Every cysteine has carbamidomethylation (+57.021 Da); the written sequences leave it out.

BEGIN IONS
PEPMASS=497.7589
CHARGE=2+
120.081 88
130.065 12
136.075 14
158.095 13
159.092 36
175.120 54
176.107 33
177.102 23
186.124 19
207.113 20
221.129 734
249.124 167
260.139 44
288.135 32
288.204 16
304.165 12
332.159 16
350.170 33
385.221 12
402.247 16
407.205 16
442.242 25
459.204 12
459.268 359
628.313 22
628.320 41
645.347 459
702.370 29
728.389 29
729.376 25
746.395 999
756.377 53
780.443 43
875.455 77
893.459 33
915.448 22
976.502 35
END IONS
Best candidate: TFTWGNIR
Assignment confidence: 0.99
PTMs: none | Chemical formula: C46H67N13O12 | Calculated mass: 993.5032 Da | Intensity explained: 89% | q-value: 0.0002 | Organism: Trichoplusia ni | Neutral mass: 993.503 Da
Fragment matches: 120.081 Imm-F, 159.092 Imm-W, 175.120 y1, 221.129 a2, 249.124 b2, 260.139 int TW-CO, 288.135 int TW, 288.204 y2, 332.159 b3-H2O, 350.170 b3, 385.221 y3-NH3, 402.247 y3, 442.242 y4-NH3, 459.268 y4, 628.320 y5-NH3, 645.347 y5, 728.389 y6-H2O, 746.395 y6, 875.455 y7-H2O, 893.459 y7

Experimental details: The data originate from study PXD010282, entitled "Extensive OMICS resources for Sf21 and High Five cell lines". The study's record names Spodoptera frugiperda and Trichoplusia ni. Conditions of this sample: strain: High Five; material: cells; extract: tryptic peptides, high pH reversed-phase prefractionated; method: MaxQuant Andromeda peak list, HCD FTMS. The enzyme used for digestion was trypsin. Fragments with a clear isotope pattern were recalculated as singly charged ions.